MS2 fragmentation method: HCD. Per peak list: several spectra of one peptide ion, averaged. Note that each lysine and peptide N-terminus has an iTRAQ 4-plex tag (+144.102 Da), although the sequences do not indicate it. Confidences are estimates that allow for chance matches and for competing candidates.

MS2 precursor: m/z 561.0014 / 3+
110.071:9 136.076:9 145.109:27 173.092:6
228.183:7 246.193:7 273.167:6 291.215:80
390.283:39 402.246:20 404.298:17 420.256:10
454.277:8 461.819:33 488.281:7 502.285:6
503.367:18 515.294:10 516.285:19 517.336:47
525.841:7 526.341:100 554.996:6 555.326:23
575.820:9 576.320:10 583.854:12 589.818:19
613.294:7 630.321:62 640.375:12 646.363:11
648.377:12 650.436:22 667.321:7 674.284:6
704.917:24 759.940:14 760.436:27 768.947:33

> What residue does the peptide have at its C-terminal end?
The residue is lysine (K).

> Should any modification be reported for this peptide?
No, nothing to report.

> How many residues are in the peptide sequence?
10 residues in total.

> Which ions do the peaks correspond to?
  291.215 y1 +K
  390.283 y2 +V
  503.367 y3 +I
  650.436 y4 +F
  461.819 y5^2 +K
  526.341 y6^2 +E
  583.854 y7^2 +D
  648.377 y8^2 +E
  704.917 y9^2 +L
  273.167 b1 +Q
  515.294 b3 +LE
  630.321 b4 +D
  516.285 b6^2 +EK
  589.818 b7^2 +F
  646.363 b8^2 +I
  517.336 y6-H2O^2
  613.294 b4-NH3
  554.996 parent-H2O^3
  555.326 parent-NH3^3
  402.246 internal EK
  145.109 cleaved tag

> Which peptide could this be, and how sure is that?
QLEDEKFIVK, 0.99

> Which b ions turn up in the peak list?
b1, b3, b4, b6, b7 and b8.

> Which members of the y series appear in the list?
y1, y2, y3, y4, y5, y6, y7, y8 and y9.

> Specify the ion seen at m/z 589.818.
Assignment for m/z 589.818: b7^2, i.e. the first 7 residues (QLEDEKF), charge 2+.